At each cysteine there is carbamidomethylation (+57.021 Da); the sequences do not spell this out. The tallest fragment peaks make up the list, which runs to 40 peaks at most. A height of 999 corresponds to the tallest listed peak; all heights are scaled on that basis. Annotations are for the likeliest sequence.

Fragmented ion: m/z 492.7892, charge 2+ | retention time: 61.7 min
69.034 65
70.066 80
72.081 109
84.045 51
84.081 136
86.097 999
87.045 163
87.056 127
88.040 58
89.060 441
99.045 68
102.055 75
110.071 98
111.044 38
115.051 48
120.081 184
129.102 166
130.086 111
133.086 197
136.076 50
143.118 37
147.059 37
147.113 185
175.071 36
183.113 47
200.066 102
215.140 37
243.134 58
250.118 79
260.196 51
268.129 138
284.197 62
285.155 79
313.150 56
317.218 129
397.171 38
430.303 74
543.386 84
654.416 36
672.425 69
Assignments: y1 +K (147.11) | y2 +L (260.20) | y3 +G (317.22) | y4 +L (430.30) | y5 +L (543.39) | y6 +E (672.43) | b2 +[+27.9949]-GN (200.07) | b3 +L (313.15) | y1-H2O (129.10) | y1-NH3 (130.09) | y6-H2O (654.42) | a3 (285.16) | internal LE-CO (215.14) | internal LE (243.13) | internal LLG (284.20) | immonium E-H2O (84.05) | immonium K-NH3 (84.08) | immonium L/I (86.10) | immonium N (87.06) | immonium E (102.06)
Candidate sequences:
1) [+27.9949]-GNLELLGLK (85%)
2) none of these (15%)
Molecular formula: C44H77N11O14
Calculated monoisotopic mass: 983.5651 Da
Mass error: -1.3 ppm
Bonds covered: 7 of 8
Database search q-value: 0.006
Residues the ladder does not order: G1-N2

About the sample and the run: Proteins were digested with trypsin. Fragmentation used: HCD.